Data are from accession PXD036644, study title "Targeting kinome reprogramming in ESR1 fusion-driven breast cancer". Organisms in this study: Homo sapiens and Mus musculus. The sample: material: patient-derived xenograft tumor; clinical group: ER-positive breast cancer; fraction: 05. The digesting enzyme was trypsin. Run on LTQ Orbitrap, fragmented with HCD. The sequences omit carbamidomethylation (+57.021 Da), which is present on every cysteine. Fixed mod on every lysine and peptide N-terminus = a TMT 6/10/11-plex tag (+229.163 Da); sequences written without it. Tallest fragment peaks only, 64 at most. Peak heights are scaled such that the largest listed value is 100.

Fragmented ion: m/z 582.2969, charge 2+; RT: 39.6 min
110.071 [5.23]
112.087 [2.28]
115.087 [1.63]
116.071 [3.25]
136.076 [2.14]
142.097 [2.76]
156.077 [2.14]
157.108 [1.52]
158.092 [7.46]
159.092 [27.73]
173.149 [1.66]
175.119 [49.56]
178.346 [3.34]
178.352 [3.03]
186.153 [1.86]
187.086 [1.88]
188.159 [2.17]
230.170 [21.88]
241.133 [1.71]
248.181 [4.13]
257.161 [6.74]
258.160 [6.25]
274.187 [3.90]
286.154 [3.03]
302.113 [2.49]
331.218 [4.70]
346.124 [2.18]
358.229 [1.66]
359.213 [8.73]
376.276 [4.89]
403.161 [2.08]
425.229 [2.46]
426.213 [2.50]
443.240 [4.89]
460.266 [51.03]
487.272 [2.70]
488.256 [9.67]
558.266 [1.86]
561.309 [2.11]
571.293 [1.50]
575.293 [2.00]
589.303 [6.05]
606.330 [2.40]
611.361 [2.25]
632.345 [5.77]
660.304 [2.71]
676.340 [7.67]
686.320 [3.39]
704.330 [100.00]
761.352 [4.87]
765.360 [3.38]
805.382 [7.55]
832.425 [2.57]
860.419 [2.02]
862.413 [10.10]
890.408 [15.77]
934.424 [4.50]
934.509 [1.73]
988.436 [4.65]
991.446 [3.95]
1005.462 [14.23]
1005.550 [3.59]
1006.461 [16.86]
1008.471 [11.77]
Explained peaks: 175.12 y_1 +R, 589.30 y_4 +EER, 331.22 b_1 +T, 460.27 b_2 +E, 575.29 b_3 +D, 704.33 b_4 +E, 157.11 y_1-H2O, 158.09 y_1-NH3, 443.24 y_3-NH3, 571.29 y_4-H2O, 286.15 y_4-H2O^2+, 686.32 b_4-H2O, 676.34 a_4, 112.09 imm R-NH3, 230.17 intact tag
Best candidate: TEDEERR (about even, 60%); or EESVNSNR (less likely, 5%)
More than one peptide fits the precursor and some of the fragments.
Measured neutral mass: 1162.579 Da